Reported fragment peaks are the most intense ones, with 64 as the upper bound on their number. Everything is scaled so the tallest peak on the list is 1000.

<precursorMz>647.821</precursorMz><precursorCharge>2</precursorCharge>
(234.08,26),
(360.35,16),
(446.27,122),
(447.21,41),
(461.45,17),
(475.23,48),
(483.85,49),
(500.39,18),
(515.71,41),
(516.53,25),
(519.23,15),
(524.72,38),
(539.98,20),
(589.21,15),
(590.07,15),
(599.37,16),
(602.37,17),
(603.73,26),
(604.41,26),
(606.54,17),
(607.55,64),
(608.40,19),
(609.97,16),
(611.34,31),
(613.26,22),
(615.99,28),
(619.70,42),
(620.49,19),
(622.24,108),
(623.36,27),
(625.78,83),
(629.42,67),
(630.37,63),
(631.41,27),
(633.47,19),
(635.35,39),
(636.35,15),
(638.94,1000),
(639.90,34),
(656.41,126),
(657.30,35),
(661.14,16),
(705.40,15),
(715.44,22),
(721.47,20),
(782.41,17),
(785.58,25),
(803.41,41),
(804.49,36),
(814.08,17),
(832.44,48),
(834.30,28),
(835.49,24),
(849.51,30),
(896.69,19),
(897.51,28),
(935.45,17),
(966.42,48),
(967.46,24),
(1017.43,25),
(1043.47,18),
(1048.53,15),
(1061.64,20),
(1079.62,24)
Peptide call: QSIYM(ox)PLPDSK
Confidence in the match: 0.99
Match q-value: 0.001
Neutral mass: 1293.627 Da
Order taken from the database: Q1-S2, P6-L7, P8-D9, S10-K11
Fragment ions:
638.94: precursor-H2O²⁺
656.41: y6
446.27: y4
622.24: b5-NH3
483.85: y8²⁺
966.42: y8
475.23: b4-NH3
832.44: b7-NH3
447.21: y4+i
803.41: y7
657.30: y6+i
611.34: a5
849.51: b7
623.36: b5-NH3+i
234.08: y2
1079.62: y9
967.46: y8+i

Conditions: Species listed for the study: Bathymodiolus thermophilus and Bathymodiolus azoricus. Sample details: material: gill tissue. The sample was digested using trypsin. MS2 resolution: low (0.5 m/z tolerance).